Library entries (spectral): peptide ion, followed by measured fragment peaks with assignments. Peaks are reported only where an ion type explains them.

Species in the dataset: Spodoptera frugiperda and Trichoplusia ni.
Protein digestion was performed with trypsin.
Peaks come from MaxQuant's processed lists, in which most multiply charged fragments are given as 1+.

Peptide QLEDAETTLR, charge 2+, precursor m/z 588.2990
(175.119 590) [y1+] (197.129 994) [internal TL-H2O] (214.155 595) [a2+]
(215.139 96) [internal TL] (224.139 396) [b2-H2O+] (225.123 309) [b2-NH3+]
(227.066 116) [internal ED-H2O] (242.150 118) [b2+] (245.077 191) [internal ED]
(271.176 83) [y2-NH3+] (288.203 114) [y2+] (310.177 78) [y5++]
(353.181 111) [b3-H2O+] (354.165 123) [b3-NH3+] (389.251 198) [y3+]
(468.209 140) [b4-H2O+] (469.194 167) [b4-NH3+] (490.299 637) [y4+]
(601.329 116) [y5-H2O+] (619.341 460) [y5+] (690.378 812) [y6+]
(805.404 773) [y7+] (916.436 228) [y8-H2O+] (934.447 1000) [y8+]
(1047.531 148) [y9+]
Probability correct: 0.99

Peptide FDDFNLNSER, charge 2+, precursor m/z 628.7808
(120.081 1000) [Imm-F] (158.092 32) [y1-NH3+] (175.119 250) [y1+]
(228.134 52) [internal NL] (235.107 210) [a2+] (263.103 172) [b2+]
(378.129 181) [b3+] (391.194 82) [y3+] (488.212 52) [y4-NH3+]
(505.237 186) [y4+] (618.322 161) [y5+] (715.339 47) [y6-NH3+]
(732.363 232) [y6+] (879.432 190) [y7+] (994.457 191) [y8+]
(1109.488 117) [y9+]
Probability correct: 0.99

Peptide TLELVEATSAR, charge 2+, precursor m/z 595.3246
(158.092 42) [y1-NH3+] (175.119 170) [y1+] (187.144 1000) [a2+]
(197.128 51) [b2-H2O+] (215.139 520) [b2+] (243.134 114) [internal LE]
(246.156 36) [y2+] (326.171 37) [b3-H2O+] (333.188 38) [y3+]
(344.182 230) [b3+] (434.237 73) [y4+] (457.266 33) [b4+]
(505.273 212) [y5+] (616.305 36) [y6-H2O+] (634.316 372) [y6+]
(733.384 350) [y7+] (846.468 269) [y8+] (957.496 69) [y9-H2O+]
(975.510 384) [y9+]
Probability correct: 0.99

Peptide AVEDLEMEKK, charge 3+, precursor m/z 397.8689
(129.102 557) [y1-H2O+] (130.087 156) [y1-NH3+] (143.118 1000) [a2+]
(147.113 211) [y1+] (171.113 192) [b2+] (275.208 269) [y2+]
(340.150 71) [internal EDL-H2O] (358.161 71) [internal EDL] (386.240 85) [y3-H2O+]
(404.250 71) [y3+] (646.322 172) [y5-H2O+] (664.332 221) [y5+]
(777.416 147) [y6+] (892.444 114) [y7+] (1003.477 95) [y8-H2O+]
Probability correct: 0.99

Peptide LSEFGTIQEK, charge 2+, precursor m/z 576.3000
(120.081 299) [Imm-F] (129.103 1000) [y1-H2O+] (130.087 234) [y1-NH3+]
(147.113 337) [y1+] (173.129 448) [a2+] (183.113 366) [b2-H2O+]
(189.087 143) [internal SE-CO] (199.072 163) [internal SE-H2O] (201.123 297) [b2+]
(217.082 161) [internal SE] (242.150 110) [internal IQ] (258.109 174) [internal QE]
(258.145 163) [y2-H2O+] (276.155 153) [y2+] (312.155 253) [b3-H2O+]
(386.204 229) [y3-H2O+] (387.187 361) [y3-NH3+] (404.215 237) [y3+]
(517.299 193) [y4+] (675.367 404) [y6+] (822.436 326) [y7+]
(951.480 108) [y8+] (1038.511 181) [y9+]
Probability correct: 0.99

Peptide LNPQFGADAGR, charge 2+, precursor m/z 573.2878
(120.081 424) [Imm-F] (175.119 389) [y1+] (211.108 150) [b2-NH3+]
(228.134 194) [b2+] (303.177 573) [y3+] (546.264 462) [y6+]
(693.332 1000) [y7+] (803.378 206) [y8-H2O+] (804.364 191) [y8-NH3+]
(821.390 209) [y8+] (901.417 194) [y9-NH3+] (918.442 836) [y9+]
Probability correct: 0.99